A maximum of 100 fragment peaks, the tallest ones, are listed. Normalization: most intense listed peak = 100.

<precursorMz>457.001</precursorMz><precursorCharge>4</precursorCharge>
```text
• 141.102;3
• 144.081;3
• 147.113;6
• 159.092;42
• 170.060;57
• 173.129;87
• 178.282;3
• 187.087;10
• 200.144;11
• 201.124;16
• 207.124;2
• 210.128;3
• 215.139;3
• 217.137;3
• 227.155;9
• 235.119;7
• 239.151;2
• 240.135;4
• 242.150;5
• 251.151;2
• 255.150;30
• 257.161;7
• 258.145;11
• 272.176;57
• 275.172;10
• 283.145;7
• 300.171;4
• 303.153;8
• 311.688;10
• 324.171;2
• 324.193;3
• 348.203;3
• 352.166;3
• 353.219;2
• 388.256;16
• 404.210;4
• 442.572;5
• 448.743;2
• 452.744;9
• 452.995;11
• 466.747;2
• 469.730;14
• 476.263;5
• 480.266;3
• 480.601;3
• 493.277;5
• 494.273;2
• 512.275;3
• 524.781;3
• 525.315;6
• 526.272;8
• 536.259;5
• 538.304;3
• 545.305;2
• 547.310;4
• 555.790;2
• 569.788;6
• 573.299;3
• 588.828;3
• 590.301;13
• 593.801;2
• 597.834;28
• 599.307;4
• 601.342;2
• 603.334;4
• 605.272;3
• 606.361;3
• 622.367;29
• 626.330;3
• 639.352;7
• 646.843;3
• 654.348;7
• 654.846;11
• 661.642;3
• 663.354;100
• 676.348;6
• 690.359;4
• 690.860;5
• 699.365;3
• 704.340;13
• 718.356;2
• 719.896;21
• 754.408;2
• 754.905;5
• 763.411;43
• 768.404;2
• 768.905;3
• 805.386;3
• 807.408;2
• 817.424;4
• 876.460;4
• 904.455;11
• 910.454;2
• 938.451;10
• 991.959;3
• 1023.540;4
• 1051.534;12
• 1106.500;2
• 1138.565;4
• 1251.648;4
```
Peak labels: 147.113 = y1; 159.092 = imm(W); 173.129 = internal IS-CO; 201.124 = internal IS; 207.124 = internal PH-CO; 235.119 = internal PH; 242.150 = internal LQ; 251.151 = internal HL; 257.161 = y2-H2O; 258.145 = y2-NH3; 272.176 = a2; 275.172 = y2; 300.171 = b2; 311.688 = y5++; 348.203 = internal PHL; 388.256 = y3; 442.572 = y11+++; 452.744 = prec-NH3++++; 452.995 = prec-NH3++++ M+1; 476.263 = internal PHLQ; 480.266 = y12+++; 480.601 = y12+++ M+1; 525.315 = y4; 538.304 = y9-H2O++; 547.310 = y9++; 588.828 = y10-H2O++; 593.801 = b10-NH3++; 597.834 = y10++; 622.367 = y5; 654.348 = y11-H2O++; 654.846 = y11-NH3++; 663.354 = y11++; 719.896 = y12++; 754.408 = y13-H2O++; 754.905 = y13-NH3++; 763.411 = y13++
Best candidate: WISIMTERSVPHLQK [0.99]
Calculated monoisotopic mass: 1823.9716 Da
Intensity explained: 61%
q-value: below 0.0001

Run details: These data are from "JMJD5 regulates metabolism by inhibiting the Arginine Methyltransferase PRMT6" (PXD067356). Species listed for the study: Homo sapiens and Mus musculus. Sample details: genotype: JMJD5 wild type. The protease here was trypsin. Acquisition: HCD on Orbitrap Fusion Lumos.